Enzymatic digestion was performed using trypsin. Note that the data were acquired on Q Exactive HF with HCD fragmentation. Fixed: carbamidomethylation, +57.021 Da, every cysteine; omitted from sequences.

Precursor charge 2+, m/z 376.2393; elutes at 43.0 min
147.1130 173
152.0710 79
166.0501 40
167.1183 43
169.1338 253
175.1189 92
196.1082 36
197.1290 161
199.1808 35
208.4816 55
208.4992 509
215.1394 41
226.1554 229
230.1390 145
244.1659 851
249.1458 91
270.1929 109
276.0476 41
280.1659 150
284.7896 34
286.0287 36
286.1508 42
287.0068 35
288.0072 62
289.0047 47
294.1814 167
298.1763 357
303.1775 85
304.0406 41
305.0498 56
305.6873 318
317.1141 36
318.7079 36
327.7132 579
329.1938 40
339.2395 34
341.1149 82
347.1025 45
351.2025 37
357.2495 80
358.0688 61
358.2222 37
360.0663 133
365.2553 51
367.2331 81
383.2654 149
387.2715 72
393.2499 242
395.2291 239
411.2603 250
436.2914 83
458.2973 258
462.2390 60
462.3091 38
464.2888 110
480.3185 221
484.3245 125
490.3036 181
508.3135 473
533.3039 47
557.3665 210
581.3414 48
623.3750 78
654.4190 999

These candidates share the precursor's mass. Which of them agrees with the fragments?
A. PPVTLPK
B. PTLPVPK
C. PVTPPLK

Candidate A, PPVTLPK. Matched b and y ions per candidate: 10 for A, 5 for B and 7 for C.

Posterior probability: 0.99
Fragment matches: 147.1130 [y1] | 244.1659 [y2] | 357.2495 [y3] | 458.2973 [y4] | 557.3665 [y5] | 654.4190 [y6] | 327.7132 [y6²⁺] | 294.1814 [b3] | 395.2291 [b4] | 508.3135 [b5] | 226.1554 [y2-H2O] | 339.2395 [y3-H2O] | 318.7079 [y6-H2O²⁺] | 490.3036 [b5-H2O] | 167.1183 [a2] | 480.3185 [a5] | 367.2331 [prec-H2O²⁺] | 169.1338 [int. PV-CO] | 197.1290 [int. PV] | 215.1394 [int. TL] | 280.1659 [int. PVT-H2O] | 298.1763 [int. PVT] | 411.2603 [int. PVTL]